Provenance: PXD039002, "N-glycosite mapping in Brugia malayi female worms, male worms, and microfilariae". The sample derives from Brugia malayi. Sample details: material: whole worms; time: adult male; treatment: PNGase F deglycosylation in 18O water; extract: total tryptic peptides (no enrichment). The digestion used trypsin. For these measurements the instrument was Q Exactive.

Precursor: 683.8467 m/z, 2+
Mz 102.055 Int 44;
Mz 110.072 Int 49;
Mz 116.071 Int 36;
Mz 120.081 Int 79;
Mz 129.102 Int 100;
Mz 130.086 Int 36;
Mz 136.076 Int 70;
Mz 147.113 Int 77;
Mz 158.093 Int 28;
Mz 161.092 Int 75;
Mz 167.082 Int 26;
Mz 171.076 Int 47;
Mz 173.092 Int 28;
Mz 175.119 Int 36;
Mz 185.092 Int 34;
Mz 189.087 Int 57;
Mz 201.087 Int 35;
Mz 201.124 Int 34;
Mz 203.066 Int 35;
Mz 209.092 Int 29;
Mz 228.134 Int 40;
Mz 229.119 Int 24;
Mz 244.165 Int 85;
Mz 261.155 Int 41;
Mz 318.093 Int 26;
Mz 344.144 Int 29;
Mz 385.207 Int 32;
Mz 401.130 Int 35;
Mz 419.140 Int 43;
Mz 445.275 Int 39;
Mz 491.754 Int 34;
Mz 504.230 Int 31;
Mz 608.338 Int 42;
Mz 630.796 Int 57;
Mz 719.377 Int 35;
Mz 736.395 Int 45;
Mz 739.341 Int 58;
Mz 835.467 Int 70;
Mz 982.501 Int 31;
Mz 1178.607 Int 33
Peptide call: TSDDIVQYALNK (high)
Mods: none | Source protein: Protein disulfide-isomerase A6 homolog (bma-pdi-6, A0A0H5S7C9) | Residues: 250-261 | Precursor neutral mass: 1365.679 Da | Order not shown by the fragments: T1-S2, A9-L10
Labelled peaks:
y1-H2O 129.102
y1-NH3 130.086
immonium Y 136.076
y1 147.113
a2 161.092
b2-H2O 171.076
b2 189.087
int. DI-CO 201.124
int. SD 203.066
int. VQ 228.134
int. DI 229.119
y2 261.155
int. SDD 318.093
int. DDI 344.144
b4-H2O 401.130
b4 419.140
y4 445.275
y5 608.338
y6-NH3 719.377
y6 736.395
y7 835.467
y10 1178.607